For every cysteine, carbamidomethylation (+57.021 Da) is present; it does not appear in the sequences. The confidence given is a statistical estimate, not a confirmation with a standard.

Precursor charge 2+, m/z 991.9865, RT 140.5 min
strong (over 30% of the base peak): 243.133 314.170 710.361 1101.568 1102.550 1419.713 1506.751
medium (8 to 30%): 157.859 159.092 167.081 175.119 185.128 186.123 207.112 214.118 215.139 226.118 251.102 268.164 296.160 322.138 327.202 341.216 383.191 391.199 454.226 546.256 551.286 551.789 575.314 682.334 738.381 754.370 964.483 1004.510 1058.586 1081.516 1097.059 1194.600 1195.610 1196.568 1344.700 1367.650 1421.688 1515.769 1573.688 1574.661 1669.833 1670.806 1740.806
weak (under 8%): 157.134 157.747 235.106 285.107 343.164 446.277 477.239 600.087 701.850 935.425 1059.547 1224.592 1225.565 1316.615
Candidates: {"ELAYSPQIDEVYEWLK": "almost certain"}
PTMs: none; Elemental formula: C93H135N19O29; Mass error: -4.5 ppm; Backbone bonds with an ion: 9 of 15; Species: Aquifex aeolicus; Residues whose order the peaks leave open: E1-L2, P6-Q7, D9-V11, W14-K16
Fragment assignments: 446.28 is y3 | 575.31 is y4 | 738.38 is y5 | 1081.52 is y8 | 1194.60 is y9 | 1419.71 is y11 | 710.36 is y11^2+ | 1506.75 is y12 | 1669.83 is y13 | 243.13 is b2 | 314.17 is b3 | 477.24 is b4 | 701.85 is y11-NH3^2+ | 296.16 is b3-H2O | 546.26 is b5-H2O | 215.14 is a2 | 157.13 is internal LA-CO | 185.13 is internal LA | 207.11 is internal AY-CO | 226.12 is internal PQ | 235.11 is internal AY | 251.10 is internal YS | 322.14 is internal AYS | 454.23 is internal PQID | 159.09 is Imm-W | 1195.61 is y9 iso1

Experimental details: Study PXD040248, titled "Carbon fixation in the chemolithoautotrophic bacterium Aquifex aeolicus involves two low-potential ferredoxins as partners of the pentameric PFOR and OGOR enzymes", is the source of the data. The sample analysed here came from Aquifex aeolicus. Recorded for this sample: strain: VF5; material: cells; medium: SME mineral medium with H2/CO2 and thiosulfate; time: late exponential phase; extract: soluble fraction. Digestion enzyme: trypsin. Instrument and fragmentation method: Q Exactive, HCD.